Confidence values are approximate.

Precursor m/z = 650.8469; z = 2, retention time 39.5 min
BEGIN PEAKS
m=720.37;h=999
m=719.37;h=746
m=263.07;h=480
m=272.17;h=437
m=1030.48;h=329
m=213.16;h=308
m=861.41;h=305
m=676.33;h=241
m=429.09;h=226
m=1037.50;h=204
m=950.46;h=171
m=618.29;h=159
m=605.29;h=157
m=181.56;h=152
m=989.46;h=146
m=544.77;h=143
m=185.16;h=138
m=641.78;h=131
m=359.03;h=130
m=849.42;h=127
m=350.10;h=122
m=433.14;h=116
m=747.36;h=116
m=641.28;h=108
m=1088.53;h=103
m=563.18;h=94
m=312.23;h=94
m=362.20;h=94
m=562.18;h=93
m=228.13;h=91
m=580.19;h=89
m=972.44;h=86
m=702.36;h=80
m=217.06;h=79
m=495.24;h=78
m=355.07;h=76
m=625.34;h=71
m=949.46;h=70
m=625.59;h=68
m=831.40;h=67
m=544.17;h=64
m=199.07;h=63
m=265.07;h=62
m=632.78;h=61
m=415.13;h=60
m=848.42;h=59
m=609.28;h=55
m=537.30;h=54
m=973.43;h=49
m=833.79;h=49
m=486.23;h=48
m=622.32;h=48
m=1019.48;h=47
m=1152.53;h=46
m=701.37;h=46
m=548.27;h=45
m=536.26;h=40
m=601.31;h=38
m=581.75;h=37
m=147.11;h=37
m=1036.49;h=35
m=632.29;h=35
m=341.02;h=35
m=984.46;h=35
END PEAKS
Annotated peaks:
147.11	y1
548.27	y4
605.29	y5
676.33	y6
747.36	y7
861.41	y8
989.46	y9
495.24	y9++
1088.53	y10
544.77	y10++
601.31	y11++
213.16	b2
312.23	b3
972.44	y9-NH3
486.23	y9-H2O++
536.26	y10-NH3++
537.30	b5-NH3
185.16	a2
ID: VLVQNAAGSQE(+57.02)K
Chance of being right: 0.70
Observed mass: 1299.679 Da

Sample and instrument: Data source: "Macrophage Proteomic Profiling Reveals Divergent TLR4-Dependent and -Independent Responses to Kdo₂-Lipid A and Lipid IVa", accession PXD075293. Derived from Mus musculus. Sample details: strain: immortalized bone-marrow-derived macrophages (iBMDM); material: cells; genotype: wild type; treatment: Pam3CSK4 priming then transfected Kdo2-lipid A (double stimulation); time: 6 h priming then 24 h transfection. The enzyme used for digestion was trypsin. These are HCD spectra acquired on LTQ Orbitrap Elite.